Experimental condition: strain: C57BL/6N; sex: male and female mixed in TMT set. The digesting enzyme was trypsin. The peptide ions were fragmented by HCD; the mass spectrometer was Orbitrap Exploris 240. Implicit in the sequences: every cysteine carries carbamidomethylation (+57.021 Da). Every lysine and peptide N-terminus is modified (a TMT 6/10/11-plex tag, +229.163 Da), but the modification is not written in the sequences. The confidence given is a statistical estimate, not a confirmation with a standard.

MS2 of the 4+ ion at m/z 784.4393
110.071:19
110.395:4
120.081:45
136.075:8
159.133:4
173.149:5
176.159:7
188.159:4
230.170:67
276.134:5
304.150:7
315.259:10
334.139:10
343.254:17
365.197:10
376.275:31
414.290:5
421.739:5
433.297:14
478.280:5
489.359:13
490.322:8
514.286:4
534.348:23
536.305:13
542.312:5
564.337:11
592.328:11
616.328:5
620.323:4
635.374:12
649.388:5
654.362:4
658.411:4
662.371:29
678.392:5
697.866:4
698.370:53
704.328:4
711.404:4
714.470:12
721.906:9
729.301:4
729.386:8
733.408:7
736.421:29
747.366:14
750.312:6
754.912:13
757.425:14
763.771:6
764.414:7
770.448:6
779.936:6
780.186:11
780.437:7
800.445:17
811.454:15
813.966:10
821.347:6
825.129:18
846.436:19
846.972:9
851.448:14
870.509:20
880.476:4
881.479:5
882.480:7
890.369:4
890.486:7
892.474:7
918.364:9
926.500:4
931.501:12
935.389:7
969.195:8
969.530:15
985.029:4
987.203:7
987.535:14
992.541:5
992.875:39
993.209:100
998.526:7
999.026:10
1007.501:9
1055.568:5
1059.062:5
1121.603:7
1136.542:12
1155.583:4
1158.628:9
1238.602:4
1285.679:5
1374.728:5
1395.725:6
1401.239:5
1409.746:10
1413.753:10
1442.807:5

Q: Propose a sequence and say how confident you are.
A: {"LFGDKTCDLLASFKDSCLK": "very high"}

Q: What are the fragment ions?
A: imm. F = 120.08 | tag ion = 230.17 | a1 = 315.26 | b1 = 343.25 | y1 = 376.28 | y2 = 489.36 | b2 = 490.32 | y3 = 649.39 | b4 = 662.37 | y7^2 = 678.39 | b8^2 = 698.37 | y8^2 = 721.91 | y4 = 736.42 | b9^2 = 754.91 | y9^2 = 757.43 | precursor-H2O^4 = 779.94 | precursor-NH3^4 = 780.19 | precursor-NH3^4 13C = 780.44 | b15^3 = 800.45 | b10^2 = 811.45 | y10^2 = 813.97 | y15^3 = 825.13 | b11^2 = 846.97 | y5 = 851.45 | y11^2 = 870.51 | b12-H2O^2 = 881.48 | y17^3 = 882.48 | b12^2 = 890.49 | y18^3 = 931.50 | y13-H2O^2 = 999.03 | b8 = 1395.73 | y8 = 1442.81

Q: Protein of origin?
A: Serpin B6 (Serpinb6, Q60854), residues 96 to 114 (shared; other genes: 1).

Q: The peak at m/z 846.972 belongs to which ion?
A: The peak at m/z 846.972 belongs to b11^2, i.e. the first 11 residues (LFGDKTCDLLA), charge 2+.

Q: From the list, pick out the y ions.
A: y1, y2, y3, y4, y5, y7, y8, y9, y10, y11, y15, y17 and y18.